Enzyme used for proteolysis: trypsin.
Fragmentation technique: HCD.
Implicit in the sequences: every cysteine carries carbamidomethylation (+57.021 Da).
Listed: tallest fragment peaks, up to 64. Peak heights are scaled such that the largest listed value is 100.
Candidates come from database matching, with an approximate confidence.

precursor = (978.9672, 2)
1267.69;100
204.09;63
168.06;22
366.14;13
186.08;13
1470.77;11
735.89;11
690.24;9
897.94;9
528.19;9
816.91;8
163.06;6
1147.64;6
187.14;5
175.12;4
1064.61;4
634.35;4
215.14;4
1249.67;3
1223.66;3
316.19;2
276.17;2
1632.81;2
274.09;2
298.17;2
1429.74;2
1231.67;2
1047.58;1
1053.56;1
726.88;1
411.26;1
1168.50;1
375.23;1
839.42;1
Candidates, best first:
* TLTLFN(+892.32)VTR 0.90
Chemical formula: C82H137N15O39
Precursor mass error: +0.0 ppm
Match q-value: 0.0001
Labelled peaks: {"y1+": 175.12, "y2+": 276.17, "y3+": 375.23, "b2+": 215.14, "b3+": 316.19, "b3-H2O+": 298.17, "b4-H2O+": 411.26, "a2+": 187.14, "oxonium HexNAc-2H2O": 168.06, "oxonium HexNAc-H2O": 186.08, "oxonium HexNAc": 204.09, "oxonium HexHexNAc": 366.14, "oxonium Hex2HexNAc": 528.19, "Y1++": 634.35, "Y2++": 735.89, "Y3++": 816.91, "Y4++": 897.94, "Y0+": 1064.61, "Y1+": 1267.69, "Y2+": 1470.77, "Y3+": 1632.81}